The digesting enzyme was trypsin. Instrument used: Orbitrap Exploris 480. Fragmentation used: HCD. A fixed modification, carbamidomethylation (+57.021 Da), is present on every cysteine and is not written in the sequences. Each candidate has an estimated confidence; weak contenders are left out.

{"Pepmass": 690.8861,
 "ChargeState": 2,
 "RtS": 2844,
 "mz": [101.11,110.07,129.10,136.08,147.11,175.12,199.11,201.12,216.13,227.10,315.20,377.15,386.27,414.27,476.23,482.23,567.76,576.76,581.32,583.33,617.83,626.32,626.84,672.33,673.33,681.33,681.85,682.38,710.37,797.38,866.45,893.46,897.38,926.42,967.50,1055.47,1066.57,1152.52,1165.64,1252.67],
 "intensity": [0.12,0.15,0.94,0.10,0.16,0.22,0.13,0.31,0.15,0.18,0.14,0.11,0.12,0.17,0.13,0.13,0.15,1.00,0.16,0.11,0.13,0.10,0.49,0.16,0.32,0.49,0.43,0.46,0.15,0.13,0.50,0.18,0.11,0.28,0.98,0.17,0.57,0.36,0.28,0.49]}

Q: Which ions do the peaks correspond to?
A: 967.50: y8+, 129.10: y1-H2O+, 1066.57: y9+, 866.45: y7+, 1252.67: y11+, 626.84: y11++, 682.38: precursor-NH3++, 201.12: int(VT), 1165.64: y10+, 414.27: b4+, 147.11: y1+, 581.32: y4+, 710.37: y5+, 216.13: b2+, 315.20: b3+, 617.83: b11++, 199.11: b2-NH3+, 101.11: a1+, 386.27: a4+, 583.33: y10++

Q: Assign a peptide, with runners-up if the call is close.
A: KSVVTGVEMFRK (almost certain)
Likely co-fragmented peptide: EVPEEDTVGYSR, charge 2, m/z 690.82; its peaks: 175.12: y1+, 482.23: y4+, 797.38: y7+, 926.42: y8+, 1055.47: y9+, 1152.52: y10+